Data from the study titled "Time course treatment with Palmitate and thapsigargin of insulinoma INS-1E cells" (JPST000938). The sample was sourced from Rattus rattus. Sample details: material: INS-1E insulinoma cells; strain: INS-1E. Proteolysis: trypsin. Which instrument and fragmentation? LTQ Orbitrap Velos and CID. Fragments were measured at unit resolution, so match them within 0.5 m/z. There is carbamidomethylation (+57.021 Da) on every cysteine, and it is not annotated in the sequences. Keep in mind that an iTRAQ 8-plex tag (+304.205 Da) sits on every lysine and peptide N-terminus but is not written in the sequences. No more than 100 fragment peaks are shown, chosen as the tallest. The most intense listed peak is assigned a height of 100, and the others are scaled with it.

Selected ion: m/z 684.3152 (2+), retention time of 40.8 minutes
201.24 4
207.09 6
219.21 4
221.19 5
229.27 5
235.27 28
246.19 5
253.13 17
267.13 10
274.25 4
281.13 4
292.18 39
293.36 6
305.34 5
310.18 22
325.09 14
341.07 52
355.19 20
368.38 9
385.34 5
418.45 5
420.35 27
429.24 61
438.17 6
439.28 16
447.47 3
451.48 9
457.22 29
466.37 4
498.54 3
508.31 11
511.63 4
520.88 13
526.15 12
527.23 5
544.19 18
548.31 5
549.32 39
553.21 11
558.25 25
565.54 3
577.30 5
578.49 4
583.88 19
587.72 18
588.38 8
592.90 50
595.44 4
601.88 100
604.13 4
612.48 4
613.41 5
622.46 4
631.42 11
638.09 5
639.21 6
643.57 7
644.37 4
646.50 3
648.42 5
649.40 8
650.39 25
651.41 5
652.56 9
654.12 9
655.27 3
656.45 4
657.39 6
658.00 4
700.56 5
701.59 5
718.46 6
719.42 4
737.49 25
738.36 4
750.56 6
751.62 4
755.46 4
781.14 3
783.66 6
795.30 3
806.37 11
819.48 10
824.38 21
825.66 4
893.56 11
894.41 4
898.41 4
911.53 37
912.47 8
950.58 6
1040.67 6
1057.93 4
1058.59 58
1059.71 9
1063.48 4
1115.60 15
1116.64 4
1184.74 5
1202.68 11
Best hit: DETSSSFGSF (confidence 99%)
Modifications: only the fixed ones | Molecular formula: C52[13C]7H86N13[15N]O23 | Monoisotopic mass: 1366.6195 Da | Mass error: -2.7 ppm | Intensity explained: 39% | Cleavages seen: 9 of 9 | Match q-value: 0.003 | Measured neutral mass: 1366.616 Da | Order taken from the database: none
Peaks accounted for:
y2+ 253.13
y3+ 310.18
y4+ 457.22
y5+ 544.19
y6+ 631.42
y8+ 819.48
b1+ 420.35
b2+ 549.32
b3+ 650.39
b4+ 737.49
b5+ 824.38
b6+ 911.53
b7+ 1058.59
b8+ 1115.60
b9+ 1202.68
y3-H2O+ 292.18
y4-H2O+ 439.28
b5-H2O+ 806.37
b6-H2O+ 893.56
a3+ 622.46
b3+ isotope 651.41
b4+ isotope 738.36
b6-H2O+ isotope 894.41
b6+ isotope 912.47
b7+ isotope 1059.71
b8+ isotope 1116.64